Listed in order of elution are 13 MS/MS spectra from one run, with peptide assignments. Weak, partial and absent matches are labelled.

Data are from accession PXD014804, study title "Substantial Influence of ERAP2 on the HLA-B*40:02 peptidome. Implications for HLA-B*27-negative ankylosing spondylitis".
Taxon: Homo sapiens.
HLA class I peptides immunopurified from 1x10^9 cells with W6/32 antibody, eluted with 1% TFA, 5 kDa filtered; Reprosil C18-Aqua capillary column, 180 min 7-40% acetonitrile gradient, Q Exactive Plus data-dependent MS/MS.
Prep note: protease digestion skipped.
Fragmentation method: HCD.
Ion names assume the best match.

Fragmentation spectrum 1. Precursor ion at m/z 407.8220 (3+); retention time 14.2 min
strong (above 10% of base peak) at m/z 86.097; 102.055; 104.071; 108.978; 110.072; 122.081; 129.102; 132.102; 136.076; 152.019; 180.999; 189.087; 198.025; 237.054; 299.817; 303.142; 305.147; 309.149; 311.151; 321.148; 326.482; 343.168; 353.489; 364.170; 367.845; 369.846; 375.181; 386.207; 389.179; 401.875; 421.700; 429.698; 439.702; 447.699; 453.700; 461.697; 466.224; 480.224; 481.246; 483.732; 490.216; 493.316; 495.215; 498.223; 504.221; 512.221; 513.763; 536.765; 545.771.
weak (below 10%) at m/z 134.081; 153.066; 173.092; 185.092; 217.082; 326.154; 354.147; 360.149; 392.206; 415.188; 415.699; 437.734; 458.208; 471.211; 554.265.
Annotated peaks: nothing assigned
Peptide: unassigned

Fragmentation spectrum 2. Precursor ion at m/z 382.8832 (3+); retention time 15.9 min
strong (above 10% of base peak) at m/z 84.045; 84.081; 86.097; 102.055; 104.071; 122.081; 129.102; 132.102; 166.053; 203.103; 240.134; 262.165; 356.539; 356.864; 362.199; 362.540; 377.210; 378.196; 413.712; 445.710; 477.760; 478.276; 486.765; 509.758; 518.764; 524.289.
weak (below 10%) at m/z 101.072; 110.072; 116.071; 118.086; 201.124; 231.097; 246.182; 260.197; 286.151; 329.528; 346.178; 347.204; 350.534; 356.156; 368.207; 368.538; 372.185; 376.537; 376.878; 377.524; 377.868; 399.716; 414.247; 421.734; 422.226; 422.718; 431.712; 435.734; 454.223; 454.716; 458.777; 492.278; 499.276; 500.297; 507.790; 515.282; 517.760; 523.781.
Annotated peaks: nothing assigned
Peptide: no reliable match

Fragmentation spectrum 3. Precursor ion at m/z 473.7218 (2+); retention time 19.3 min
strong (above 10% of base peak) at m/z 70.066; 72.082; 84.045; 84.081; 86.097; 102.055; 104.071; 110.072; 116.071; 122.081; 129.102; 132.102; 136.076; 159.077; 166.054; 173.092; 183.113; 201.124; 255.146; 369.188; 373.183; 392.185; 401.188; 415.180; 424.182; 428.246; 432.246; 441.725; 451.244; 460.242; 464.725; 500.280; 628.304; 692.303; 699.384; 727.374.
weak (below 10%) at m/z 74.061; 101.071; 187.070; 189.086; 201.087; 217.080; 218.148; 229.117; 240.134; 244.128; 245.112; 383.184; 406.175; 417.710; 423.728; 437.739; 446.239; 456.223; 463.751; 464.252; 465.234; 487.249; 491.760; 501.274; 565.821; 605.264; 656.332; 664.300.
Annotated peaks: nothing assigned
Peptide: unassigned

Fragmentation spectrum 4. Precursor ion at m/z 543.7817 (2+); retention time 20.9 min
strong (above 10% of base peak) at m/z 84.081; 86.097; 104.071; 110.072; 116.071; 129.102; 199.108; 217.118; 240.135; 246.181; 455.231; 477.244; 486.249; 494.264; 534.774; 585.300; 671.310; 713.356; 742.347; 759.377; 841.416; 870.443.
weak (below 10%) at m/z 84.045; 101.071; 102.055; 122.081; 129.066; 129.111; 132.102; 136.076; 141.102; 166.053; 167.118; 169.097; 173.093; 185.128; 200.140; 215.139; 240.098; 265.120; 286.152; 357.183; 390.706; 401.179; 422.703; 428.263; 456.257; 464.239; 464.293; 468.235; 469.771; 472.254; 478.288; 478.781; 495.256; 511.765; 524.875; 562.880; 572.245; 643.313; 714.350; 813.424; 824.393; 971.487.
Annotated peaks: nothing assigned
Peptide: not identified

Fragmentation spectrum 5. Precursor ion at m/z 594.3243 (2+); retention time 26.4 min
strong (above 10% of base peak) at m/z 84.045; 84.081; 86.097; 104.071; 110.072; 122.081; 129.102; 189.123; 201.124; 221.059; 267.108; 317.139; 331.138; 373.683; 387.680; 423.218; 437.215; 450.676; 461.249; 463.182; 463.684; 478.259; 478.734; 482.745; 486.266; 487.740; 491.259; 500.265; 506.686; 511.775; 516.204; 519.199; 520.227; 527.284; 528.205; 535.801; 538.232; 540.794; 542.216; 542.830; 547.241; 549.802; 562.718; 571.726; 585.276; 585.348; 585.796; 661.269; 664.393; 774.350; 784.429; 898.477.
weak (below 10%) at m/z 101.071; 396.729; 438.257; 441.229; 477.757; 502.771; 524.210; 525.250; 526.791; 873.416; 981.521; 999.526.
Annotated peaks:
ion	m/z
y2	189.123
b6	784.429
b7	898.477
b8	999.526
b8^2	500.265
b9^2	549.802
b7-NH3^2	441.229
b8-H2O	981.521
b8-H2O^2	491.259
b9-H2O^2	540.794
immonium E-H2O	84.045
immonium K-NH3	84.081
immonium L/I	86.097
immonium Q	101.071
Peptide: KERELQNTVA
P(correct): 0.70
Next best: none in contention

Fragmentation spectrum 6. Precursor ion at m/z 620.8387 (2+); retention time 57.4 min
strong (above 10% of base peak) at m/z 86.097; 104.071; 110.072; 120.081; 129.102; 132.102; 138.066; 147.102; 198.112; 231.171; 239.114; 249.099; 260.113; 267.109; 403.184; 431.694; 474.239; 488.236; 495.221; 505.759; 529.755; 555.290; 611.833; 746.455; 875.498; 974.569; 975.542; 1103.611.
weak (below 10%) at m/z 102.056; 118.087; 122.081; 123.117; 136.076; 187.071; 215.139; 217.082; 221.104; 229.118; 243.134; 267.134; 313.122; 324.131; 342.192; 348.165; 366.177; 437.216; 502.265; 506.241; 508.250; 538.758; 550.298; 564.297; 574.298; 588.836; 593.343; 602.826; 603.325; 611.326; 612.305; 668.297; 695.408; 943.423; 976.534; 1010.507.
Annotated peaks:
ion	m/z
y1	132.102
y2	231.171
y6	746.455
y7	875.498
y8	974.569
y9	1103.611
b2	267.109
b3	366.177
b4	495.221
b8	1010.507
b8^2	505.759
b9^2	555.290
b2-H2O	249.099
b3-H2O	348.165
a2	239.114
p-H2O^2	611.833
internal EV	229.118
immonium L/I	86.097
immonium E	102.056
immonium H	110.072
immonium Y	136.076
Peptide: HEVEPRYVVL
P(correct): 0.95
Next best: none in contention
Bonds covered: 6 of 9
Taxon: Homo sapiens
Order not shown by the fragments: P5-V8

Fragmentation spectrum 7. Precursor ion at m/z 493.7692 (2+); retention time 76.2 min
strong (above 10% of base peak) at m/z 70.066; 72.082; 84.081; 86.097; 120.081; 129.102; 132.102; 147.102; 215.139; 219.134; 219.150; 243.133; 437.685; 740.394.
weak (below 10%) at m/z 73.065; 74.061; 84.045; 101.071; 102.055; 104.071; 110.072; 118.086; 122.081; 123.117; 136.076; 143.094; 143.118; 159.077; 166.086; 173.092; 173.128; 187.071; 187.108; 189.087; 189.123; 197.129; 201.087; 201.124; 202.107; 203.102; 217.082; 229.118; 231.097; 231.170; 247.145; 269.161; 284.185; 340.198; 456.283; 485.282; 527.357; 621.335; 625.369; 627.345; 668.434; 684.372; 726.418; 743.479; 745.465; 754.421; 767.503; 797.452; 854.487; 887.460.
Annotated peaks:
ion	m/z
y1	132.102
y2	269.161
y3	340.198
y6	625.369
y7	740.394
y8	887.460
b2	247.145
a2	219.150
internal TA	173.092
internal DT-CO	189.087
internal DT	217.082
immonium V	72.082
immonium T	74.061
immonium L/I	86.097
immonium H	110.072
immonium F	120.081
Peptide: VFDTAIAHL
P(correct): 0.85
Next best: none in contention
Bonds covered: 6 of 8
Taxon: Homo sapiens
Order not shown by the fragments: T4-I6

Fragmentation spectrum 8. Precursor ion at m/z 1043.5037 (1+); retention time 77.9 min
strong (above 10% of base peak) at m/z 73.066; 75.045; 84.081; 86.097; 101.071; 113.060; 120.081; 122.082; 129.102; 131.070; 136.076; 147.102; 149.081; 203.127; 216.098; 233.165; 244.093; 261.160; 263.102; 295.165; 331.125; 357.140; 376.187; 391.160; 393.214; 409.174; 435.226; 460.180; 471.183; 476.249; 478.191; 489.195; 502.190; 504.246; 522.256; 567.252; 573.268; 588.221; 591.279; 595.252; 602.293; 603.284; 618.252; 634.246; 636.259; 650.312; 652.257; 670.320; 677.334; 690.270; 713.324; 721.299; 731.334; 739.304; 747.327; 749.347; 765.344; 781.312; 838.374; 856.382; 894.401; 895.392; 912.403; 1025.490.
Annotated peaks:
ion	m/z
y2	295.165
b2	261.160
b3	376.187
b4	504.246
b5	591.279
b7	749.347
b8	912.403
y4-H2O	435.226
y5-H2O	522.256
y6-H2O	650.312
y7-H2O	765.344
b5-H2O	573.268
b7-H2O	731.334
b8-H2O	894.401
b8-NH3	895.392
a2	233.165
a4	476.249
p-H2O	1025.490
internal DQS	331.125
internal FDQ	391.160
internal SGTY	409.174
internal FDQS	478.191
immonium L/I	86.097
immonium Q	101.071
immonium F	120.081
immonium Y	136.076
Peptide: IFDQSGTYL
P(correct): 0.95
Next best: none in contention
Bonds covered: 6 of 8
Taxon: Homo sapiens
Order not shown by the fragments: I1-F2, G6-T7

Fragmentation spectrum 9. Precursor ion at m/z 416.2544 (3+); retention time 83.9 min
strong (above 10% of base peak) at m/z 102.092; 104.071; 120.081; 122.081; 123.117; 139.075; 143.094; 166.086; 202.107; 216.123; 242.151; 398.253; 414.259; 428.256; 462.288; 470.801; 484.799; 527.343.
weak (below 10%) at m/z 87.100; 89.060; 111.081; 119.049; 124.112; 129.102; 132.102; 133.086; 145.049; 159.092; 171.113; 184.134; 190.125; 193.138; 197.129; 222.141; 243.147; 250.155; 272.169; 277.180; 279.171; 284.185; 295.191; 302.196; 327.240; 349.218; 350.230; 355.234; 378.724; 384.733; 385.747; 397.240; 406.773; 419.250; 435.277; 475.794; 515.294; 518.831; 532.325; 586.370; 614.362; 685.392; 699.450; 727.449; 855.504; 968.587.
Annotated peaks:
ion	m/z
y1	166.086
y2	279.171
b4	515.294
b5	614.362
b6	727.449
b8	855.504
b8^2	428.256
b9	968.587
b9^2	484.799
b8-H2O^2	419.250
b9-H2O^2	475.794
a5	586.370
a6	699.450
internal LGA	242.151
internal LGAL	355.234
immonium F	120.081
Peptide: RETKVLGALLF
P(correct): 0.95
Next best: none in contention
Bonds covered: 6 of 10
Taxon: Homo sapiens
Order not shown by the fragments: R1-K4, G7-A8

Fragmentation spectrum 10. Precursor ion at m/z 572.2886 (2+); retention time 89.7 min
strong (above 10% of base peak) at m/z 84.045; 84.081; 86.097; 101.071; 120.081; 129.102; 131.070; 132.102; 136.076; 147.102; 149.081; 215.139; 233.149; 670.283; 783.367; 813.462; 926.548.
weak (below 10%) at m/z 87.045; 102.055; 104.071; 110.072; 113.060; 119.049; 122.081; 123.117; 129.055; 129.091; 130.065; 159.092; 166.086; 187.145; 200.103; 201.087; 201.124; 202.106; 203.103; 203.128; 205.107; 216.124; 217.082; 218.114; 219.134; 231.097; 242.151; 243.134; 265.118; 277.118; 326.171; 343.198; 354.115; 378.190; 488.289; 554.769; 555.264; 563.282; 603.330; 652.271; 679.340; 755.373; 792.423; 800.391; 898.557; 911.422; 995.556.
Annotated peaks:
ion	m/z
y1	132.102
y2	233.149
y5	603.330
b5	670.283
b6	783.367
b7	911.422
y2-H2O	215.139
y3-H2O	343.198
b5-H2O	652.271
a1	84.045
a6	755.373
p-H2O^2	563.282
internal IQ	242.151
internal EI	243.134
immonium K-NH3	84.081
immonium L/I	86.097
immonium Q	101.071
immonium E	102.055
immonium W	159.092
Peptide: (pyro)-QDWKEIQTL
P(correct): 0.90
Next best: none in contention
Bonds covered: 5 of 8
Taxon: Homo sapiens
Order not shown by the fragments: Q1-K4

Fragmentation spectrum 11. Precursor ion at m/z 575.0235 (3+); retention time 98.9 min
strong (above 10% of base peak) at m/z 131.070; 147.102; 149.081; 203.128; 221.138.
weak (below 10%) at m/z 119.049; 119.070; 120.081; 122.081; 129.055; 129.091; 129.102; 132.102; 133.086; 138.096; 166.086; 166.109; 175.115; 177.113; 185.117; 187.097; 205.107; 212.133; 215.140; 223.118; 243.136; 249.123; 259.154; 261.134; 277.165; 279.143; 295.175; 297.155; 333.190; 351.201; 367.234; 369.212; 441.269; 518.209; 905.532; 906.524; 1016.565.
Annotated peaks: nothing assigned
Peptide: unknown

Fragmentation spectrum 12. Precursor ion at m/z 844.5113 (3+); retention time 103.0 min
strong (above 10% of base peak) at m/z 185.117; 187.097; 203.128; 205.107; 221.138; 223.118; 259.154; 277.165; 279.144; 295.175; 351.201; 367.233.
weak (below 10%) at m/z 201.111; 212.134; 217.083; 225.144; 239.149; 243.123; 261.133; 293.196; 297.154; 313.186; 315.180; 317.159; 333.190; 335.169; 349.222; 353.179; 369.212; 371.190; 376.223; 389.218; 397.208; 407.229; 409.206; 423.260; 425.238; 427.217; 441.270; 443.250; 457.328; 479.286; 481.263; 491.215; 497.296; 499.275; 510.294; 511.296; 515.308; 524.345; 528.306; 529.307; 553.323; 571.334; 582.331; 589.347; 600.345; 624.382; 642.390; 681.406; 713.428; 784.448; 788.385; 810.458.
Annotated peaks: nothing assigned
Peptide: none found

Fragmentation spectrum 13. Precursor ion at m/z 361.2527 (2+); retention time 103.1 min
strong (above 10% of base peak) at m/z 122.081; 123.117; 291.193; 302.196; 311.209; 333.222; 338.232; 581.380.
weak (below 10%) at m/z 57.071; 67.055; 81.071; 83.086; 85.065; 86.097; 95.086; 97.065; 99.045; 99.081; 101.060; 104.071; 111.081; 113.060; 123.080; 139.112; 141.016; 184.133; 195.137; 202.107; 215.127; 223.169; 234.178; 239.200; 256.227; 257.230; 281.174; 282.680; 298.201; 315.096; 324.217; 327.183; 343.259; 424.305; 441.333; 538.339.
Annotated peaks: nothing assigned
Peptide: no confident match